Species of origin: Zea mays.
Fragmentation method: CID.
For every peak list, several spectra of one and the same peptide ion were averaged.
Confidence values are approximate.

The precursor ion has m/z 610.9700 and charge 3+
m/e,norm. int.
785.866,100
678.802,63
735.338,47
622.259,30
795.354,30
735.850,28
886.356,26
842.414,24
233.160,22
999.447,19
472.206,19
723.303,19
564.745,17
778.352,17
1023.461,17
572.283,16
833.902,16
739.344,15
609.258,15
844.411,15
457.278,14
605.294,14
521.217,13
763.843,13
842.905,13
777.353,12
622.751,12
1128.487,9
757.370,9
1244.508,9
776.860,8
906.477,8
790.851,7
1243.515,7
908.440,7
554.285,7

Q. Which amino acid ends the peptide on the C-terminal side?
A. Arginine, i.e. R.

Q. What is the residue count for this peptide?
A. The peptide is 14 residues long.

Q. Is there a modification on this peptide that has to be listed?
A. Yes, specifically carbamidomethylation on C13.

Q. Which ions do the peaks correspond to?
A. 233.160 (a2) | 457.278 (b4-H2O) | 472.206 (y3) | 521.217 (int. DELY) | 564.745 (y8^2) | 605.294 (precursor-NH3^3) | 609.258 (y4) | 622.259 (y9^2) | 622.751 (y9^2 M+1) | 678.802 (y10^2) | 723.303 (y5) | 735.338 (y11^2) | 735.850 (y11^2 M+1) | 776.860 (y12-H2O^2) | 777.353 (y12-NH3^2) | 785.866 (y12^2) | 833.902 (y13-NH3^2) | 842.414 (y13^2) | 842.905 (y13^2 M+1) | 886.356 (y6) | 999.447 (y7) | 1128.487 (y8) | 1243.515 (y9) | 1244.508 (y9 M+1)

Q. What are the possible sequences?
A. FITLIDELYNHHC(+57.02)R
Estimated confidence: firm, 99%

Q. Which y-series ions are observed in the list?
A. y3, y4, y5, y6, y7, y8, y9, y10, y11, y12 and y13.

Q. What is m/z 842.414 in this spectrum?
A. Ion: y13^2. m/z: 842.414. Corresponds to the last 13 residues (ITLIDELYNHHCR), charge 2+.